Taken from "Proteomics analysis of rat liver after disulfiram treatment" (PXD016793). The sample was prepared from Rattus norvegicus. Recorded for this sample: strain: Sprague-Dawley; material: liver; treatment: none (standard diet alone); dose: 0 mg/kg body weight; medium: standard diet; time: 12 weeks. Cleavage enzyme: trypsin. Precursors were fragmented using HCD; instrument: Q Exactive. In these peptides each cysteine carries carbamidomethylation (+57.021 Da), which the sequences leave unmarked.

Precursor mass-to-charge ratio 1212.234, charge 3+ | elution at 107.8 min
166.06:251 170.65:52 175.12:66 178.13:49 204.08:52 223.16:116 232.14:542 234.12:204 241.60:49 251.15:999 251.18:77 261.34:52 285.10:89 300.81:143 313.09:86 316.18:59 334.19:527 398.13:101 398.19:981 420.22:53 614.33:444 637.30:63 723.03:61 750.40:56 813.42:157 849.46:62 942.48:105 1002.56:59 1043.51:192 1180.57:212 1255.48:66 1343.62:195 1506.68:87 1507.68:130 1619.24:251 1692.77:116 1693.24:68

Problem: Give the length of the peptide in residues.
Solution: Residue count: 31.

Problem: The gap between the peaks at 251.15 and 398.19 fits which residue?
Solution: It works out to 147.04, which fits methionine (M) with oxidation (residue mass 147.04).

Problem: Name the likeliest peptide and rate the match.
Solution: IHM[Oxidation]PAALVANLCDDKYNWYYHTEAQPGLDGR
Conf.: near certain, 99%
Runners-up: nothing close

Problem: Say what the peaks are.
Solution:
y1 175.12
a2 223.16
y2 232.14
b2 251.15
int. HM[Oxidation] 285.10
b3-64 334.19
b3 398.19
y6 614.33
b6 637.30
b7 750.40
y8 813.42
b8 849.46
y9 942.48
y10 1043.51
y11 1180.57
y12 1343.62
y13 1506.68
y13 iso1 1507.68
y28^2 1619.24
y14 1692.77